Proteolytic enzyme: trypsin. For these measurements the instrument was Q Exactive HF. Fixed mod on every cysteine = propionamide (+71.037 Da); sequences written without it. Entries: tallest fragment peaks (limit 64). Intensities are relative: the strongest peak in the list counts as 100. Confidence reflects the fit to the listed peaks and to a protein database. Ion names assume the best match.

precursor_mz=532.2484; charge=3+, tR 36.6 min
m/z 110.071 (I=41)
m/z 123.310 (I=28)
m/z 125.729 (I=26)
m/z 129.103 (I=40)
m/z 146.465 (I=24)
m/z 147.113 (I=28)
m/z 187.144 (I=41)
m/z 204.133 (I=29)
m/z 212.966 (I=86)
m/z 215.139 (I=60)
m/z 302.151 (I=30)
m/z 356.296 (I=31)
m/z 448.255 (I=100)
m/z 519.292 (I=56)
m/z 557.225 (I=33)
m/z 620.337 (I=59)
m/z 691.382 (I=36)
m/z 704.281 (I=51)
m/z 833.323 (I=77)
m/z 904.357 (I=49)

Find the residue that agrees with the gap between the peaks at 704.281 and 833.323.
Taking the difference yields 129.042, in agreement with glutamate (E), residue mass 129.043.

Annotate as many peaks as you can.
147.11  y_1 +K
204.13  y_2 +G
448.26  y_4 +PF
519.29  y_5 +A
620.34  y_6 +T
691.38  y_7 +A
704.28  b_6
833.32  b_7 +E
904.36  b_8 +A
129.10  y_1-H2O
557.23  b_5-H2O
302.15  internal PFG

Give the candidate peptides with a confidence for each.
DRDSTEEAATAPFGK
Estimated confidence: confident, 99%
Next best: none

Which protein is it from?
RAB3 GTPase activating non-catalytic protein subunit 2 (RAB3GAP2, A0AAA9T768), residues 1237 to 1251.

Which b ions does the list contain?
b6, b7 and b8.